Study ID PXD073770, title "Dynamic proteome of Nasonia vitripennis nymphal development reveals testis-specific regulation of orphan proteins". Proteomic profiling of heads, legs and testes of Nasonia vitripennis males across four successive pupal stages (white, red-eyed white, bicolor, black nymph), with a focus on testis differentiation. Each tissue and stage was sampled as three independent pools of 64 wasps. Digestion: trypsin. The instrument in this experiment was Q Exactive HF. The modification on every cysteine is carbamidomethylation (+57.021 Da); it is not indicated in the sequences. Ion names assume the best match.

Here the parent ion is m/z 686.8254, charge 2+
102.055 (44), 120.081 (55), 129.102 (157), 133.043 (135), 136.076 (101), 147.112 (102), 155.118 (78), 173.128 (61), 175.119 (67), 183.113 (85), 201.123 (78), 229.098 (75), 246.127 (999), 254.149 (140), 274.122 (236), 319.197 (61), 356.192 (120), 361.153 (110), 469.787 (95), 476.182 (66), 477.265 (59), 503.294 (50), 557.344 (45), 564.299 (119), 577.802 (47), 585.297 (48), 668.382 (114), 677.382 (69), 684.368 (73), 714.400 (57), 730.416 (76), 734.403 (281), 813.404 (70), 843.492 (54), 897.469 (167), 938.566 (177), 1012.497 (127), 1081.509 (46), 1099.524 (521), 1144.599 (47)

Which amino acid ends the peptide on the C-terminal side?
Lysine [K].

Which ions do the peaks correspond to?
- 147.112: y1
- 319.197: y3
- 477.265: y5
- 564.299: y6
- 677.382: y7
- 734.403: y8
- 897.469: y9
- 1012.497: y10
- 1099.524: y11
- 274.122: b2
- 361.153: b3
- 476.182: b4
- 129.102: y1-H2O
- 201.123: y2-NH3
- 1081.509: y11-H2O
- 133.043: a1
- 246.127: a2
- 136.076: imm. Y

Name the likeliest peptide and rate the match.
CLSDYGLSSATAK, probability 99%
Apparently also in the isolation window: KNDINVEVDADLNLNNKK, charge 3, m/z 686.03; its peaks: y4 503.294, b5 585.297, b6 684.368, y6 730.416, b7 813.404, y10 1144.599